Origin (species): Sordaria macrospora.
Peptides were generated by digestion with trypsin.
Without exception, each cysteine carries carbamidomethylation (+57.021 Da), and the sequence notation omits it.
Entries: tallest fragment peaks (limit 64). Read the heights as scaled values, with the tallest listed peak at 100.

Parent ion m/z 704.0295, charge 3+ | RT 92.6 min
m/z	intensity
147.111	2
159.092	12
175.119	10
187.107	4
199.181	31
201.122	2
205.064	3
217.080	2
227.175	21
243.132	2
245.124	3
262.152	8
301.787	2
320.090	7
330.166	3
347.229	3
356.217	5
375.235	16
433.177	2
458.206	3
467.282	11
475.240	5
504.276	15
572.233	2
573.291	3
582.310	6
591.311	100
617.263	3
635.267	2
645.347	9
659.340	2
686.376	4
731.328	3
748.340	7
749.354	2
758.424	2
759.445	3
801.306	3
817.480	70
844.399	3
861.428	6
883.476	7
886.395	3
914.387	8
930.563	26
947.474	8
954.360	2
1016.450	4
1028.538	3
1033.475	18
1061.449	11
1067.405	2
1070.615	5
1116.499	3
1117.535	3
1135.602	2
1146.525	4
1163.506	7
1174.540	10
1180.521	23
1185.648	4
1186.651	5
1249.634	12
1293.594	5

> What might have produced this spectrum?
1) LLEYDNIDGM(ox)ILLSELSR: 0.99

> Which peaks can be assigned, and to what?
mz,ion
175.119,y1+
262.152,y2+
375.235,y3+
504.276,y4+
591.311,y5+
817.480,y7+
930.563,y8+
1249.634,y11+
227.175,b2+
356.217,b3+
748.340,b6+
861.428,b7+
1033.475,b9+
1180.521,b10+
1293.594,b11+
245.124,y2-NH3+
573.291,y5-H2O+
686.376,y6-H2O+
1070.615,y10-CH4SO+
1185.648,y11-CH4SO+
731.328,b6-NH3+
844.399,b7-NH3+
1016.450,b9-NH3+
1163.506,b10-NH3+
199.181,a2+
201.122,internal-LS
205.064,internal-GM(ox)
217.080,internal-SE
243.132,internal-LE
320.090,internal-DGM(ox)
330.166,internal-LSE
433.177,internal-IDGM(ox)
1186.651,y11-CH4SO+ isotope
Likely also present: DVWGWDEEGEM(ox)IGIWNR/3 at m/z 703.31, with b4+ 458.206, y3+ 475.240, y5+ 645.347, y6+ 758.424